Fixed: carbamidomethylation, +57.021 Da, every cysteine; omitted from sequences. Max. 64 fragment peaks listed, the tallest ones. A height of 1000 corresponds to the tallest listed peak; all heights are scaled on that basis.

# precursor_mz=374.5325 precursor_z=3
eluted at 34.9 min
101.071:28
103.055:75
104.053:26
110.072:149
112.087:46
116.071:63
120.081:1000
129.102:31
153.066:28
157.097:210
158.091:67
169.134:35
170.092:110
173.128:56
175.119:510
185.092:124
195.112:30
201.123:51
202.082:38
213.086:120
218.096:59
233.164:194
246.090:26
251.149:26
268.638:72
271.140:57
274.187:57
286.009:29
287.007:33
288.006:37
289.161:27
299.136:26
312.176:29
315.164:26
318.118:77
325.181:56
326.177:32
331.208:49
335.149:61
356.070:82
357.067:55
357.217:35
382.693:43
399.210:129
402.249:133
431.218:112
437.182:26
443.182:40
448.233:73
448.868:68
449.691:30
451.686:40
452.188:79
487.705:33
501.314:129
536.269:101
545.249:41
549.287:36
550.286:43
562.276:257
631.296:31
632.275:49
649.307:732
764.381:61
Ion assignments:
175.119  y1
312.176  y2
399.210  y3
536.269  y4
268.638  y4++
325.181  y5++
764.381  y6
382.693  y6++
431.218  y7++
158.091  y1-NH3
233.164  a2
185.092  internal PN(deam)-CO
213.086  internal PN(deam)
251.149  internal LH
110.072  immonium H
112.087  immonium R-NH3
120.081  immonium F
Best candidate: FLPN(deam)LHSHR
Confidence: very strong
Mods: deamidation on N4 | Elemental formula: C51H76N16O13 | Monoisotopic mass: 1120.5778 Da | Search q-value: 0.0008 | Precursor neutral mass: 1120.576 Da

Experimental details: The proteins underwent trypsin digestion. Acquisition: HCD on Q Exactive HF.